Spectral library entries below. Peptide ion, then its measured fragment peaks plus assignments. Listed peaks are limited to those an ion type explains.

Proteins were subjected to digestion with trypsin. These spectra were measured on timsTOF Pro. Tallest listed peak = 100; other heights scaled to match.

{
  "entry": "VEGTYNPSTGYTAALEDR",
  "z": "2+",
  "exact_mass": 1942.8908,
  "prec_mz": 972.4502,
  "MZ": [387.187, 423.190, 522.253, 532.236, 532.273, 550.247, 603.310, 636.293, 664.289, 674.345, 775.393, 831.347, 963.939, 964.442, 995.474, 1096.525, 1169.512, 1280.607, 1394.651, 1943.889],
  "rel": [2, 2, 2, 7, 4, 5, 3, 3, 28, 3, 6, 3, 4, 5, 12, 7, 3, 34, 17, 100],
  "ion": ["b4", "int TGYT", "a5", "b5-H2O", "y4", "b5", "y5", "a6", "b6", "y6", "y7", "b8-NH3", "precursor-NH3^2", "precursor-NH3^2 13C", "y9", "y10", "b11", "y12", "y13", "precursor"]
}
Estimated confidence: 99%

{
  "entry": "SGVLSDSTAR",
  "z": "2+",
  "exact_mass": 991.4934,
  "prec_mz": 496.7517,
  "MZ": [244.126, 347.201, 417.202, 434.235, 549.258, 618.285, 619.260, 636.292, 731.357, 749.376, 848.443],
  "rel": [6, 3, 2, 26, 31, 3, 4, 100, 14, 99, 6],
  "ion": ["b3", "y3", "y4-NH3", "y4", "y5", "y6-H2O", "y6-NH3", "y6", "y7-H2O", "y7", "y8"]
}
Estimated confidence: 99%

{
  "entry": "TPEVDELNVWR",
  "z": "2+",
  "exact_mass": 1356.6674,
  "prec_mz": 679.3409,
  "MZ": [310.139, 326.169, 328.148, 361.196, 427.222, 460.266, 574.309, 628.813, 670.354, 687.393, 798.422, 816.433, 931.461, 1030.523, 1141.558, 1159.574, 1256.631, 1357.669],
  "rel": [6, 10, 23, 7, 13, 12, 28, 51, 7, 26, 9, 44, 65, 32, 5, 10, 5, 100],
  "ion": ["b3-H2O", "int PEV", "b3", "y2", "b4", "y3", "y4", "y10^2", "y5-NH3", "y5", "y6-H2O", "y6", "y7", "y8", "y9-H2O", "y9", "y10", "precursor"]
}
Estimated confidence: 99%